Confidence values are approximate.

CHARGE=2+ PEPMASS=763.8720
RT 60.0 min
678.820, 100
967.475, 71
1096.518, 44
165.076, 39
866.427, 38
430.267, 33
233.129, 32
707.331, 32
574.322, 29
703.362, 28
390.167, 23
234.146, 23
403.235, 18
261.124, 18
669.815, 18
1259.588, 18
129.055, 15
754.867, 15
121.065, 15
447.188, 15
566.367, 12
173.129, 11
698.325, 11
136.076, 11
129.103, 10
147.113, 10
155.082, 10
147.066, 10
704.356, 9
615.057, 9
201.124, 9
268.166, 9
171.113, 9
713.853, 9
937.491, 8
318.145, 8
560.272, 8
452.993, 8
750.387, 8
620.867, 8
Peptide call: LGPYETYEGSPVSK, 99%
Mods: none | Molecular formula: C69H103N15O24 | Calculated monoisotopic mass: 1525.7300 Da | Matched intensity: 77% | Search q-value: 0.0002
Explained peaks:
678.820, 100 "y12^2+"
967.475, 71 "y9"
1096.518, 44 "y10"
165.076, 39 "unassigned"
866.427, 38 "y8"
430.267, 33 "y4"
233.129, 32 "internal-PY-CO"
707.331, 32 "y13^2+"
574.322, 29 "y6"
703.362, 28 "y7"
390.167, 23 "internal-PYE"
234.146, 23 "y2"
403.235, 18 "unassigned"
261.124, 18 "internal-PY"
669.815, 18 "y12-H2O^2+"
1259.588, 18 "y11"
129.055, 15 "unassigned"
754.867, 15 "p-H2O^2+"
121.065, 15 "unassigned"
447.188, 15 "internal-GPYE"
566.367, 12 "unassigned"
173.129, 11 "unassigned"
698.325, 11 "y13-H2O^2+"
136.076, 11 "Imm-Y"
129.103, 10 "y1-H2O"
147.113, 10 "y1"
155.082, 10 "internal-GP"
147.066, 10 "unassigned"
704.356, 9 "unassigned"
615.057, 9 "unassigned"
201.124, 9 "unassigned"
268.166, 9 "b3"
171.113, 9 "b2"
713.853, 9 "unassigned"
937.491, 8 "unassigned"
318.145, 8 "internal-GPY"
560.272, 8 "b5"
452.993, 8 "unassigned"
750.387, 8 "unassigned"
620.867, 8 "unassigned"

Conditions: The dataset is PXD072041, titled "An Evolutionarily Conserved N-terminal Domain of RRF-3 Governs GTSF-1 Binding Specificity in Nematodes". The study covers Caenorhabditis briggsae and Pristionchus pacificus. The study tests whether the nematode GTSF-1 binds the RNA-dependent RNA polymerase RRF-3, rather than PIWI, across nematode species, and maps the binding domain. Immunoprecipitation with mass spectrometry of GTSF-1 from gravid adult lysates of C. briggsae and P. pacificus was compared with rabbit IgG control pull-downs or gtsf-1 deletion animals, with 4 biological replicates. Conditions of this sample: material: whole animals (gravid adults); genotype: wild type; treatment: IgG control (rabbit IgG); time: adult; extract: immunoprecipitation. Peptides were produced with trypsin as the protease. These are HCD spectra acquired on Q Exactive Plus.